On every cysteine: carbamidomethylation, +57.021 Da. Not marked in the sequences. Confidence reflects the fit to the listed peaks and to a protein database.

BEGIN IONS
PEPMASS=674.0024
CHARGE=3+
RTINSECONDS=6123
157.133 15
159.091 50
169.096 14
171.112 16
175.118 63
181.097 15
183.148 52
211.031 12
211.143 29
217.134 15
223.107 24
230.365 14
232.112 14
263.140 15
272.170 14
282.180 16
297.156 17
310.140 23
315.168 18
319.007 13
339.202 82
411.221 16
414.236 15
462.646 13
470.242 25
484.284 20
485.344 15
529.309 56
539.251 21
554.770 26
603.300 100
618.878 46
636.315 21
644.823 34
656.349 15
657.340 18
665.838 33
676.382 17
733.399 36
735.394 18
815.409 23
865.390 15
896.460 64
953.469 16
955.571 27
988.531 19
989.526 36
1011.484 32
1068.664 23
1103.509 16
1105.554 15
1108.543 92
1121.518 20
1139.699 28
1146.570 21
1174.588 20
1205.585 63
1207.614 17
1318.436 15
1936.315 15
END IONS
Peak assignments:
529.309  y4
676.382  y5
733.399  y6
896.460  y7
1011.484  y8
1108.543  y9
554.770  y9++
1205.585  y10
603.300  y10++
211.143  b2
339.202  b3
470.242  b4
815.409  b7
953.469  y16-NH3++
183.148  a2
310.140  internal PPD
What it could be:
1. PLQMPTFPPDYGFPERK (0.99)
Chemical formula: C95H138N22O25S
Error: -3.5 ppm
Explained intensity: 44%
Organism: Homo sapiens
Measured neutral mass: 2018.985 Da
Residues whose order the peaks leave open: P1-L2, P5-F7, P14-K17

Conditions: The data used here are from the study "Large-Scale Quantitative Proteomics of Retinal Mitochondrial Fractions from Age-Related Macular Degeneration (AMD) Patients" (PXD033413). Taxon: Homo sapiens. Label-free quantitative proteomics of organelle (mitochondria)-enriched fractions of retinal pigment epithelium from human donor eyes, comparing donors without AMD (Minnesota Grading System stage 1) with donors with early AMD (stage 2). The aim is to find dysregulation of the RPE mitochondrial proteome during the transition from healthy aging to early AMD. Sample conditions: material: retinal pigment epithelium, organelle-enriched fraction; clinical group: early AMD (Minnesota Grading System stage 2). Peptides were produced with trypsin as the protease. The data come from Orbitrap Fusion Lumos.